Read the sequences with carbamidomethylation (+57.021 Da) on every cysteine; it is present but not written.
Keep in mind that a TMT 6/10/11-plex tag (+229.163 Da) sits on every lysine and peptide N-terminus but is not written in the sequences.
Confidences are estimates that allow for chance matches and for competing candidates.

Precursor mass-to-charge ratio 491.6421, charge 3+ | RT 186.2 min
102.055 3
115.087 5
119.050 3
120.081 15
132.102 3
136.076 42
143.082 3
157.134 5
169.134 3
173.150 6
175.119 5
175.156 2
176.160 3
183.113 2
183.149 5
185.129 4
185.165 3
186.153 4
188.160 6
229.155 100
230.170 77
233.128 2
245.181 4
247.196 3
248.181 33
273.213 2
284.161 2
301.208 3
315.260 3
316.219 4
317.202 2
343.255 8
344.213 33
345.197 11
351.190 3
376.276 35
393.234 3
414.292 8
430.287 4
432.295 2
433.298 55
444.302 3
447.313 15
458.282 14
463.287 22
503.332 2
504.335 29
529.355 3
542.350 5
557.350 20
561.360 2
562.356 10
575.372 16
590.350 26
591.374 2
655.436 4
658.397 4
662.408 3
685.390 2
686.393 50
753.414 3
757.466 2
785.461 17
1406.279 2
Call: DLVEVLAAGK
How sure: 0.99
Formula: C61[13C]8H119N13[15N]2O19
Precursor mass error: +2.0 ppm
Matched intensity: 44%
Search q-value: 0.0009
Annotated peaks:
- E immonium, 102.055
- intact tag, 230.170
- a1, 317.202
- b1, 345.197
- y1, 376.276
- a2, 430.287
- y2, 433.298
- b2, 458.282
- y3, 504.335
- a3, 529.355
- b3, 557.350
- y4, 575.372
- a4, 658.397
- b4, 686.393
- a5, 757.466
- b5, 785.461

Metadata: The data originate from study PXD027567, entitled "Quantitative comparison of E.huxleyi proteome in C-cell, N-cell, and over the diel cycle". The sample was taken from Emiliania huxleyi. Proteolytic enzyme: trypsin. Which instrument and fragmentation? Q Exactive HF and HCD.